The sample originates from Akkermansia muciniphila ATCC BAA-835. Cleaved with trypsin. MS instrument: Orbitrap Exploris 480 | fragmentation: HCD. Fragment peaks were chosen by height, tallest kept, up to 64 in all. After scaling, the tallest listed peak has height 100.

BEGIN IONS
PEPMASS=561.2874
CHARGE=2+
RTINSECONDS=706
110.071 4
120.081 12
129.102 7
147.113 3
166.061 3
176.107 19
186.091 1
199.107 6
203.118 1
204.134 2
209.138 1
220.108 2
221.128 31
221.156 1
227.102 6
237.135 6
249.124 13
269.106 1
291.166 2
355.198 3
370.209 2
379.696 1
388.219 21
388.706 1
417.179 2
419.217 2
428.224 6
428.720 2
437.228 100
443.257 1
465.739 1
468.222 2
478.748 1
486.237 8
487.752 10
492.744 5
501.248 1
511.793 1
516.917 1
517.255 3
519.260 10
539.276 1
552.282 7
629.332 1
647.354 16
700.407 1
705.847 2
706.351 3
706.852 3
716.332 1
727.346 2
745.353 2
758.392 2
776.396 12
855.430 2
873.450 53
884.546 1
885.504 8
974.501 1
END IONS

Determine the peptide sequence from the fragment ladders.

The precursor's neutral mass is 1120.560 Da, given m/z 561.2874 and charge 2+.

In the y series, reading runs from the C-terminus and begins at water plus a proton (19.018):
y1 147.113: +128.095 = K
y2 204.134: +57.021 = G
y3 291.166: +87.032 = S
y4 388.219: +97.053 = P
y5 519.260: +131.041 = M
y6 647.354: +128.094 = K
y7 776.396: +129.042 = E
y8 873.450: +97.054 = P
y9 974.501: +101.051 = T
Between the last y ion and the whole peptide (MH+): 147.07 = F

FTPEKMPSGK is the matched peptide, and its calculated mass is 1120.559 Da.

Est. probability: 99%
Marked peaks: imm. F 120.081, y1-H2O 129.102, y1 147.113, int. TP 199.107, y2 204.134, a2 221.128, int. PE 227.102, b2 249.124, y3 291.166, int. PEK 355.198, y4-H2O 370.209, y7-H2O^2 379.696, y4 388.219, y7^2 388.706, y8-H2O^2 428.224, y8-NH3^2 428.720, y8^2 437.228, y9-H2O^2 478.748, int. PEKM 486.237, y9^2 487.752, y5-H2O 501.248, y5 519.260, prec-H2O^2 552.282, y6 647.354, y7-H2O 758.392, y7 776.396, y8 873.450, y9 974.501